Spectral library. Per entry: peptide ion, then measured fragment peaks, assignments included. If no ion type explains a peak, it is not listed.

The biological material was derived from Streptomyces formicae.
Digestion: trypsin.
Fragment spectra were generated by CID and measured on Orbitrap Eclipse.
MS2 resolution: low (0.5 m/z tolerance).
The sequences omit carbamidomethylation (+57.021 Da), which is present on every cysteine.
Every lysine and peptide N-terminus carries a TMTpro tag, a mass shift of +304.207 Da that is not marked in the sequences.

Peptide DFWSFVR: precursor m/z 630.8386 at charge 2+
404.2	6	y_3-NH3+
420.3	67	b_1+
508.4	22	y_4+
567.3	8	b_2+
621.9	85	parent-H2O++
694.4	7	y_5+
753.4	16	b_3+
822.4	14	b_4-H2O+
840.4	19	b_4+
841.5	100	y_6+
842.5	11	y_6+ iso1
969.5	10	b_5-H2O+
987.5	39	b_5+
988.5	5	b_5+ iso1
1086.5	48	b_6+
1087.5	6	b_6+ iso1
Certainty: almost certain, 99%

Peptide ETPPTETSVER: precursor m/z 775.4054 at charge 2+
406.3	6	a_1+
434.2	36	b_1+
507.4	7	a_2+
517.2	7	b_2-H2O+
535.3	53	b_2+
591.3	26	y_5+
766.4	100	parent-H2O++
959.4	24	b_6+
1015.5	94	y_9+
1016.5	14	y_9+ iso1
1060.6	10	b_7+
1116.6	71	y_10+
1117.6	10	y_10+ iso1
1246.6	11	b_9+
1375.6	38	b_10+
Certainty: almost certain, 99%

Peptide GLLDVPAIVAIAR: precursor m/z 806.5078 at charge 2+
475.3	19	b_2+
588.4	18	b_3+
703.5	100	b_4+
704.3	8	b_4+ iso1
810.6	14	y_8+
909.6	94	y_9+
910.6	10	y_9+ iso1
1083.7	11	b_8+
1137.7	25	y_11+
Certainty: almost certain, 99%

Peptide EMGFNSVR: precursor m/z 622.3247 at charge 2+
434.3	60	b_1+
565.3	18	b_2+
604.3	64	b_3-H2O+
613.3	100	parent-H2O++
679.3	28	y_6+
769.5	19	b_4+
810.4	81	y_7+
883.5	28	b_5+
970.5	38	b_6+
1051.5	12	b_7-H2O+
1069.6	57	b_7+
Certainty: almost certain, 99%